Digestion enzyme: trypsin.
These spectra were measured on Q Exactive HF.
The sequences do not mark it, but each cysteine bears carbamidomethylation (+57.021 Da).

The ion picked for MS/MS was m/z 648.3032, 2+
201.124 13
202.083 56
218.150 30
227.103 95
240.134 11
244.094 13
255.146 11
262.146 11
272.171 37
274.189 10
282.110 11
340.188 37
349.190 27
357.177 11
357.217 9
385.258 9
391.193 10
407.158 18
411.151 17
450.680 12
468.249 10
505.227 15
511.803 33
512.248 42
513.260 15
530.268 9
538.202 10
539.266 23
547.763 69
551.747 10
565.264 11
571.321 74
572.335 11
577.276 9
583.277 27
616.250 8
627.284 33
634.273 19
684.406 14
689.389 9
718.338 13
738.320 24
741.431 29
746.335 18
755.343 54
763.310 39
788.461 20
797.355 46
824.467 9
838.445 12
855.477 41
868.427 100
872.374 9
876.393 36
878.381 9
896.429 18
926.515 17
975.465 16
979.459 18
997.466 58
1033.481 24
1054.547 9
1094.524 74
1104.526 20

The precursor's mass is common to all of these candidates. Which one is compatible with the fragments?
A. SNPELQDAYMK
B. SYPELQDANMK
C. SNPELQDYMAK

C.

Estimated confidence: 0.99
Peak assignments:
218.150  y2
349.190  y3
512.248  y4
627.284  y5
755.343  y6
868.427  y7
997.466  y8
1094.524  y9
547.763  y9(2+)
202.083  b2
201.124  y2-17
738.320  y6-17
979.459  y8-18
282.110  b3-17
411.151  b4-17
340.188  PEL internal
357.177  LQD internal
407.158  QDY internal
468.249  PELQ internal
538.202  QDYM internal
583.277  PELQD internal
746.335  PELQDY internal
Probably co-isolated: VTGGSGGCYAHVGYWESR (3+, m/z 648.29): y3 391.193, y4 577.276, y6 797.355, y7 896.429, y8 1033.481, y9 1104.526